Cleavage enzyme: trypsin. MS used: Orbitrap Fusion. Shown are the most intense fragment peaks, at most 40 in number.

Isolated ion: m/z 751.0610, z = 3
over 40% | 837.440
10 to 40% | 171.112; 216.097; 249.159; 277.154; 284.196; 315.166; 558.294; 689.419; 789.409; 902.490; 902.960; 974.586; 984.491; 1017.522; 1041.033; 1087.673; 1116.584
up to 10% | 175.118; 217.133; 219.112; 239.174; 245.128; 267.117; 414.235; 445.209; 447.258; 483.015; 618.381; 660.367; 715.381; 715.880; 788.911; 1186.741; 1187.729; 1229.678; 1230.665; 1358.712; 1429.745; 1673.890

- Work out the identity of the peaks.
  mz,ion
175.118,y1+
660.367,y5+
789.409,y6+
902.490,y7+
1017.522,y8+
1116.584,y9+
1229.678,y10+
1358.712,y11+
1429.745,y12+
715.381,y12++
788.911,y13++
1673.890,y14+
837.440,y14++
902.960,y15++
984.491,y16++
1041.033,y17++
171.112,b2+
284.196,b3+
447.258,b4+
217.133,PF-CO internal
219.112,FA internal
245.128,PF internal
249.159,IY-CO internal
277.154,IY internal
445.209,PFAE internal
558.294,PFAEL internal
715.880,y12++ isotope

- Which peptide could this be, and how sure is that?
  {"AVIYMPFAELVDIEKEVER": "99%"}
Likely also present: TNVVLATLAGLTSLK, charge 2, m/z 750.95; its peaks: b2+ 216.097, b3+ 315.166, b4+ 414.235, y6+ 618.381, y7+ 689.419, y10+ 974.586, y11+ 1087.673, y12+ 1186.741